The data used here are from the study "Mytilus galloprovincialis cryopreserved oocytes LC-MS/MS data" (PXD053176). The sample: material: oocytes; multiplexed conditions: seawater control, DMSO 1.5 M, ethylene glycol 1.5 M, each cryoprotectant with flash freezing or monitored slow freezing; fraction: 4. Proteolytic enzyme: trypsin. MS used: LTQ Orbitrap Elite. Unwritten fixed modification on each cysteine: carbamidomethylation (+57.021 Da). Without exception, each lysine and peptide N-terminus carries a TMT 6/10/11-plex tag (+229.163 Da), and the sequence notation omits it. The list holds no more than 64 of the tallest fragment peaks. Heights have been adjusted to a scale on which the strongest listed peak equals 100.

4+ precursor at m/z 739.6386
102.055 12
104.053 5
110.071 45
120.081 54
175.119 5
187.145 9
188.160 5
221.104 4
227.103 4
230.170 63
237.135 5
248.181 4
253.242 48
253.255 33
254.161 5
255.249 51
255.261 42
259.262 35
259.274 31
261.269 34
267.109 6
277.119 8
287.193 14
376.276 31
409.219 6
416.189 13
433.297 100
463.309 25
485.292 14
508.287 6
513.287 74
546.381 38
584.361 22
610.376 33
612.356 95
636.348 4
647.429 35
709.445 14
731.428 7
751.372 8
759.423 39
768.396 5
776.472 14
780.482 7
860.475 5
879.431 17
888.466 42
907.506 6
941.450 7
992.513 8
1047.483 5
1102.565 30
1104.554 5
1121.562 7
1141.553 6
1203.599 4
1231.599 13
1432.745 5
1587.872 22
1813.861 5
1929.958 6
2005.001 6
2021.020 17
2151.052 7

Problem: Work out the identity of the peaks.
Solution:
376.276 y1
433.297 y2
546.381 y3
647.429 y4
776.472 y5
907.506 y6
1587.872 y12
287.193 b1
513.287 b3
612.356 b4
759.423 b5
888.466 b6
1102.565 b8
1231.599 b9
1929.958 b15-H2O
485.292 a3
584.361 a4
731.428 a5
860.475 a6
227.103 PE internal
254.161 PR internal
267.109 EH internal
277.119 FE internal
102.055 imm E
104.053 imm M
110.071 imm H
120.081 imm F
230.170 intact tag

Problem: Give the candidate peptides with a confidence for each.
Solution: {"GPEVFEVDEHPRPQTTMETLGK": "confident"}

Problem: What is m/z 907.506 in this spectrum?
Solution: Identity of m/z 907.506: y6 - the last 6 residues (METLGK), charge 1+.

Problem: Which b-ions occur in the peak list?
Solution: b1, b3, b4, b5, b6, b8 and b9.

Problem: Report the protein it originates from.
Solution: Acetyl-CoA acyltransferase 2 (MGAL_10B023465, A0A8B6C5G7), residues 216 to 237.

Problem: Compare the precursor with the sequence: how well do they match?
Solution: Error in ppm: +1.3 (calculated m/z 739.6376).